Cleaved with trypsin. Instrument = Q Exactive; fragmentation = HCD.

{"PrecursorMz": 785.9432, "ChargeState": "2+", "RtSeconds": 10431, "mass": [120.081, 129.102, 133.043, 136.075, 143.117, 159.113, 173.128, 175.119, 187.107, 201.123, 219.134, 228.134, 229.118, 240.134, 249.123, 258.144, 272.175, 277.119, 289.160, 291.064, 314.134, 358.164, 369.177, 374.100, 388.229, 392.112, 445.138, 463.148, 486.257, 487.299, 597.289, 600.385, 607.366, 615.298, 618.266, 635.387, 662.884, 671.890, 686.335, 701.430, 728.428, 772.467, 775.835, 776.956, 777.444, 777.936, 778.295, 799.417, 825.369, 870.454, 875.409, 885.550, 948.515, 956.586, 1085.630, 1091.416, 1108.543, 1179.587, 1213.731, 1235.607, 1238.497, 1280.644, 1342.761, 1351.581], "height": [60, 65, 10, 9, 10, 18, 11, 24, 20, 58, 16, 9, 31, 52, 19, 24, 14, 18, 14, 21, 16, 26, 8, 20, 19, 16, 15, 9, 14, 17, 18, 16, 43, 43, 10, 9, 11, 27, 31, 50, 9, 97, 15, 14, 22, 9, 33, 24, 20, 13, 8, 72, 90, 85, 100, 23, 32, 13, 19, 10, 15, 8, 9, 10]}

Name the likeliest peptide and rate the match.
DIEKEALATLVVNR
P(correct): 99%

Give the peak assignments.
y1 = 175.119, y2 = 289.160, y3 = 388.229, y4 = 487.299, y5 = 600.385, y6 = 701.430, y7 = 772.467, y8 = 885.550, y9 = 956.586, y10 = 1085.630, y11 = 1213.731, y11²⁺ = 607.366, y12 = 1342.761, y12²⁺ = 671.890, y13²⁺ = 728.428, b2 = 229.118, b3 = 358.164, b4 = 486.257, b5 = 615.298, b6 = 686.335, b7 = 799.417, b8 = 870.454, y12-H2O²⁺ = 662.884, b5-H2O = 597.289, a2 = 201.123, int(EK-H2O) = 240.134, int(EK) = 258.144

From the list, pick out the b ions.
b2, b3, b4, b5, b6, b7 and b8.

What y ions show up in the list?
y1, y2, y3, y4, y5, y6, y7, y8, y9, y10, y11, y12 and y13.

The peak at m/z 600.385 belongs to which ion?
m/z 600.385 represents y5, namely the last 5 residues (LVVNR), charge 1+.

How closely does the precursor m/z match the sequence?
The calculated m/z comes out at 785.9436, for an error of -0.5 ppm.